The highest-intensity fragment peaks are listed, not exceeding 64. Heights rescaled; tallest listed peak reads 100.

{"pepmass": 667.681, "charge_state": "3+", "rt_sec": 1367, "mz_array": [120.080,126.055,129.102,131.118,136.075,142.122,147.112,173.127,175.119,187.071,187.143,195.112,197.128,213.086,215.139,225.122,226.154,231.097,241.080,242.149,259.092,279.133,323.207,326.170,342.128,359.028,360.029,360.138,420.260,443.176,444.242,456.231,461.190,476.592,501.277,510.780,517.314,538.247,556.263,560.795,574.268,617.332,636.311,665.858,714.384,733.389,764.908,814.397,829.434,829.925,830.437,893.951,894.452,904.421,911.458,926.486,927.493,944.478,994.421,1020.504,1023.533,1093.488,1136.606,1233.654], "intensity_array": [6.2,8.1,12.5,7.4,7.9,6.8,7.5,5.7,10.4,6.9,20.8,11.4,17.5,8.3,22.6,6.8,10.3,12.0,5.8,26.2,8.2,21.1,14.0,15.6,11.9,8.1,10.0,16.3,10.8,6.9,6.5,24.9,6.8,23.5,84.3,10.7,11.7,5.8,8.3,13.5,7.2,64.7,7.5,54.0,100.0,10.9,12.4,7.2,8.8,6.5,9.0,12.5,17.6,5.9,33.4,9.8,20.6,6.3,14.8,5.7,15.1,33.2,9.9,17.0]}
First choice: LTEETPPPPKPPTDPTQR (0.99)
Modified residues: none; Matched intensity: 66%; Backbone bonds with an ion: 12 of 17; Observed mass: 2000.021 Da
Marked peaks:
y13^2	714.384
y4	501.277
y11^2	617.332
y12^2	665.858
y8	911.458
y8^2	456.231
b2	215.139
a2	187.143
y16^2 isotope	894.452
b2-H2O	197.128
y11	1233.654
int TEE	360.138
b3-H2O	326.170
int PPK	323.207
y16^2	893.951
y14^2	764.908
int TE	231.097
int TEE-H2O	342.128
int PPPPK	517.314
int PP	195.112
int PPPK	420.260
y1	175.119
int PK	226.154
y10	1136.606
y15^2	829.434
b5-H2O	556.263
int DP	213.086
int EE	259.092
b5	574.268
y7	814.397
int TEET	461.190
y17^2	944.478
int EE-H2O	241.080

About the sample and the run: Proteins were digested with trypsin. Note that fragmentation was by HCD.